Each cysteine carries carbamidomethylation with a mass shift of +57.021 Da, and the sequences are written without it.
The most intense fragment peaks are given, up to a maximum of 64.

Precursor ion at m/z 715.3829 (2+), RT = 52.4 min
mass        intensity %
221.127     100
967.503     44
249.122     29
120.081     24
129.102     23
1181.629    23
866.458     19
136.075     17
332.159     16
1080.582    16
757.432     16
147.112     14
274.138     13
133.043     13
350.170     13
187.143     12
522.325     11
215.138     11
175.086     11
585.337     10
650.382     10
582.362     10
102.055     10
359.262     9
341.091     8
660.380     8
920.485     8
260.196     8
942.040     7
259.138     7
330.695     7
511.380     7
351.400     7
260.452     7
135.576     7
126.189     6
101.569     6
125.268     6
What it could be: {"TFTLTSEQYVLK": 0.99}
Modifications: none; Formula: C66H104N14O21; Theoretical neutral mass: 1428.7500 Da; Error: +0.8 ppm; Intensity explained: 72%; Backbone bonds with an ion: 9 of 11; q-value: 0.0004; Order not shown by the fragments: T1-F2, S6-E7
Fragment annotation: 102.055 -> E immonium; 120.081 -> F immonium; 129.102 -> y1-H2O; 136.075 -> Y immonium; 147.112 -> y1; 187.143 -> int TL-CO; 215.138 -> int TL; 221.127 -> a2; 249.122 -> b2; 260.196 -> y2; 332.159 -> b3-H2O; 350.170 -> b3; 359.262 -> y3; 522.325 -> y4; 650.382 -> y5; 866.458 -> y7; 967.503 -> y8; 1080.582 -> y9; 1181.629 -> y10

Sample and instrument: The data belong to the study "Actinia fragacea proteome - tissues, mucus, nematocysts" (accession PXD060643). Sample from Actinia fragacea. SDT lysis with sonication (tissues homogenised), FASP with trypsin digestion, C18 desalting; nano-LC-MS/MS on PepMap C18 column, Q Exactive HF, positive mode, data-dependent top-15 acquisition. Conditions of this sample: extract: SDT buffer protein extract, trypsin digest. The protein sample was treated with trypsin for digestion. Acquisition instrument: Q Exactive HF.